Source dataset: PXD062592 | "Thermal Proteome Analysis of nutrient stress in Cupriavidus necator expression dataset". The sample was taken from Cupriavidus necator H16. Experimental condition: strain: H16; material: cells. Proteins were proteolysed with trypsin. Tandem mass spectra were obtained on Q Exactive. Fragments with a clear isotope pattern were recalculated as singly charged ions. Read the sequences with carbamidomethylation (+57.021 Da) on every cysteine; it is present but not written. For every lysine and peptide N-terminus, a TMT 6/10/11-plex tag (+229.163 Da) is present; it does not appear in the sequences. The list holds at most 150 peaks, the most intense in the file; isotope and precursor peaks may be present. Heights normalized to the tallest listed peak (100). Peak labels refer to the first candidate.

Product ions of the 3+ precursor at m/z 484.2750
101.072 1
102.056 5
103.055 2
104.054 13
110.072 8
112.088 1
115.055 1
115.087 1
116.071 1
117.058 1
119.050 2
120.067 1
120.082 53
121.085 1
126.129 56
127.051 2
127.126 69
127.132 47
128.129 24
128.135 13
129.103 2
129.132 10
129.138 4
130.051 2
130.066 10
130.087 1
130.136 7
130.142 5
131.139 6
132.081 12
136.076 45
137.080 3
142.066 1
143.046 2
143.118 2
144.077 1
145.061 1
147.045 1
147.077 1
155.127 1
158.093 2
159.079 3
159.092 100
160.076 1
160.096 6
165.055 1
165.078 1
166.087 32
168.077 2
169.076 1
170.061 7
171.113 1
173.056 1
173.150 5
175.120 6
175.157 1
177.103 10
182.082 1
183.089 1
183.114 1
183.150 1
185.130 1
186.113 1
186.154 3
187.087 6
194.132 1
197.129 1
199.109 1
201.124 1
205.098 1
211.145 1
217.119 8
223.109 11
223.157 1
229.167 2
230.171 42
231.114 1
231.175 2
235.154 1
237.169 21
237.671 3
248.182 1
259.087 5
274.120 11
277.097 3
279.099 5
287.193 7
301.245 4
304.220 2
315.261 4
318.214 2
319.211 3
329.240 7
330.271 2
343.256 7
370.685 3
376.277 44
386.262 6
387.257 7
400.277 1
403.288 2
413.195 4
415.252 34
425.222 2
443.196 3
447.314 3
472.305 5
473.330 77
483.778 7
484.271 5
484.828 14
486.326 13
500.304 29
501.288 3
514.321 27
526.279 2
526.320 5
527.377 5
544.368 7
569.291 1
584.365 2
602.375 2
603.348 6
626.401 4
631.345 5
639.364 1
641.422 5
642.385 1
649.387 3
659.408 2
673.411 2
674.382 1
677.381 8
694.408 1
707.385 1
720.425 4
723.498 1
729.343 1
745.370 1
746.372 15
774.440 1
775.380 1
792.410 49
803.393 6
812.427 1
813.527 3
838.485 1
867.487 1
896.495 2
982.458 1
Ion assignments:
376.277 → y1 +K
473.330 → y2 +P
237.169 → y2(2+)
659.408 → y3 +W
774.440 → y4 +D
287.193 → b1 +G
415.252 → b2 +Q
514.321 → b3 +V
677.381 → b4 +Y
792.410 → b5 +D
642.385 → y3-NH3
775.380 → b5-NH3
387.257 → a2
486.326 → a3
649.387 → a4
279.099 → int YD
101.072 → immonium Q
136.076 → immonium Y
159.092 → immonium W
230.171 → whole tag
126.129 → tag reporter
127.126 → tag reporter
127.132 → tag reporter
128.129 → tag reporter
128.135 → tag reporter
129.132 → tag reporter
129.138 → tag reporter
130.136 → tag reporter
130.142 → tag reporter
131.139 → tag reporter
137.080 → immonium Y+i
160.096 → immonium W+i
231.175 → whole tag+i
237.671 → y2(2+)+i
Rank 1: GQVYDWPK
Confidence: firm, 99%
Molecular formula: C63[13C]8H105N13[15N]2O17; Calculated monoisotopic mass: 1449.8022 Da; Error: +0.7 ppm; Explained intensity: 61%; Cleavages seen: 7 of 7; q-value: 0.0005